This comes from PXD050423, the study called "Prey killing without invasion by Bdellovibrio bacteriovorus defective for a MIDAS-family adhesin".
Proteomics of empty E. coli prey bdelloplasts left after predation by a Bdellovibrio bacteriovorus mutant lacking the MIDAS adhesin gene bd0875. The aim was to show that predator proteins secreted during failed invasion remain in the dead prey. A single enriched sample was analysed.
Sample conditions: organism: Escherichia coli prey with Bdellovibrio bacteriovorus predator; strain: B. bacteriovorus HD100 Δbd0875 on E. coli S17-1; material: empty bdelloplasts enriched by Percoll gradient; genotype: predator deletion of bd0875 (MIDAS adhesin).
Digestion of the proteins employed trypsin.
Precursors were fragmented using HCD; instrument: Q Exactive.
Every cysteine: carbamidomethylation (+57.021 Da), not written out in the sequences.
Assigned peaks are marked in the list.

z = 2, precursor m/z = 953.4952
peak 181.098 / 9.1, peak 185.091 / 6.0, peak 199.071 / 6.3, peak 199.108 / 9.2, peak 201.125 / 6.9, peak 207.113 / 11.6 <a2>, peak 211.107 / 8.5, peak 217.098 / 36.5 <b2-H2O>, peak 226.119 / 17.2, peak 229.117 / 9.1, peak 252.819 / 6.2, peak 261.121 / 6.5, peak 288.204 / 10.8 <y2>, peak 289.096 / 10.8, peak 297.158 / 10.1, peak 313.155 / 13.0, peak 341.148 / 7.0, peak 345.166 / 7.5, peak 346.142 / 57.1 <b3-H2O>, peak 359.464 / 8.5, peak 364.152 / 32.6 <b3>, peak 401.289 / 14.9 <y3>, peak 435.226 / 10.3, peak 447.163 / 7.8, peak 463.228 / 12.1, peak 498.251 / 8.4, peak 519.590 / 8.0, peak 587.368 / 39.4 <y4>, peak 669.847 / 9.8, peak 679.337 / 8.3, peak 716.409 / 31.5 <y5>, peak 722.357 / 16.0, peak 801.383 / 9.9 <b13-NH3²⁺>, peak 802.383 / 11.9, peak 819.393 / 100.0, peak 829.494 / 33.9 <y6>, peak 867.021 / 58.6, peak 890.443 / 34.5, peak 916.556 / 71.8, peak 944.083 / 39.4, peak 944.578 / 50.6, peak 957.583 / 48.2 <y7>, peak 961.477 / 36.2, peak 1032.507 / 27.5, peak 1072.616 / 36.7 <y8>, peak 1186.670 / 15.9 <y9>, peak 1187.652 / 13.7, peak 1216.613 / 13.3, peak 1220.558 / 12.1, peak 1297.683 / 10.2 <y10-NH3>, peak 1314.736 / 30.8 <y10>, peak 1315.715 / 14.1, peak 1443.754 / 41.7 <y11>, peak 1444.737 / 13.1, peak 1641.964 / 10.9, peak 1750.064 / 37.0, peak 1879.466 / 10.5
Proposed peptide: FSEVEQNDKLEWLIR
Reliability: fairly high, 90%
Competing matches: none
Molecular formula: C86H132N22O27
Explained intensity: 37%
Cleavages seen: 11 of 14
Stretches of unproven order: F1-E3, I14-R15